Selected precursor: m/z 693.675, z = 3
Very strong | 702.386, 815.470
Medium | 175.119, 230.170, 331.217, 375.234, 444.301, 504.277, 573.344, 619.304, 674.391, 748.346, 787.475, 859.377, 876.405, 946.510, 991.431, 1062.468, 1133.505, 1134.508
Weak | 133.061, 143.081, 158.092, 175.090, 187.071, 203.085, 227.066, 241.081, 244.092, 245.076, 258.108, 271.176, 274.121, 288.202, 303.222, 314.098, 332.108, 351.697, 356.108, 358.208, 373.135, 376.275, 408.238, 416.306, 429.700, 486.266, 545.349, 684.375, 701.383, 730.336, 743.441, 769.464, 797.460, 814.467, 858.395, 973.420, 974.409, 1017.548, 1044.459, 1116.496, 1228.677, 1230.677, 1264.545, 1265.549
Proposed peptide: (tmt)-TIEEIMAADQEDESLR (almost certain)
Mods: a TMT 6/10/11-plex tag on the N-terminus; Formula: C83[13C]4H144N21[15N]O34S; Theoretical neutral mass: 2078.0041 Da; Share of listed intensity explained: 95%; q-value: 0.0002; Protein match: Rho GDP-dissociation inhibitor 3 (RhoGDI, Q9VW59); Residues: 29-44; Observed mass: 2078.003 Da; Residues the ladder does not order: none
Peak annotations: 702.386 [b_4]; 815.470 [b_5]; 573.344 [b_3]; 504.277 [y_4]; 991.431 [y_8]; 876.405 [y_7]; 1062.468 [y_9]; 748.346 [y_6]; 619.304 [y_5]; 175.119 [y_1]; 674.391 [a_4]; 946.510 [b_6]; 1134.508 [y_10 13C]; 1133.505 [y_10]; 859.377 [y_7-NH3]; 375.234 [y_3]; 444.301 [b_2]; 230.170 [cleaved tag]; 787.475 [a_5]; 331.217 [b_1]; 1017.548 [b_7]; 1265.549 [y_11 13C]; 486.266 [y_4-H2O]; 244.092 [internal DQ]; 203.085 [internal MA]; 1264.545 [y_11]; 175.090 [internal MA-CO]; 858.395 [y_7-H2O]; 288.202 [y_2]; 258.108 [internal QE]; 797.460 [b_5-H2O]; 545.349 [a_3]; 730.336 [y_6-H2O]; 158.092 [y_1-NH3]; 245.076 [internal ED]; 271.176 [y_2-NH3]; 974.409 [y_8-NH3]; 429.700 [y_7-H2O^2]; 187.071 [internal AD]; 416.306 [a_2]; 143.081 [internal AA]; 227.066 [internal ED-H2O]; 684.375 [b_4-H2O]; 1044.459 [y_9-H2O]; 358.208 [y_3-NH3]; 373.135 [internal DQE]; 303.222 [a_1]; 314.098 [internal DES-H2O]; 274.121 [internal MAA]; 973.420 [y_8-H2O]; 332.108 [internal DES]

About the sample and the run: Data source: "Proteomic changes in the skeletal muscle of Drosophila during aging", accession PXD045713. The specimen is from Drosophila melanogaster. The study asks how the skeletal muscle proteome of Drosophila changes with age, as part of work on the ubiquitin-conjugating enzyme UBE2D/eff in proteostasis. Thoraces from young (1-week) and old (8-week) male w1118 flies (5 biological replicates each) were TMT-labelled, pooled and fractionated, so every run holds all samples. Experimental condition: run type: fraction series; strain: w1118; material: thorax (skeletal muscle), male; mixed conditions: age 1 week and 8 weeks; fraction: 2. The peptides come from proteins digested with trypsin. The spectra come from Orbitrap Fusion, and fragmentation was by HCD.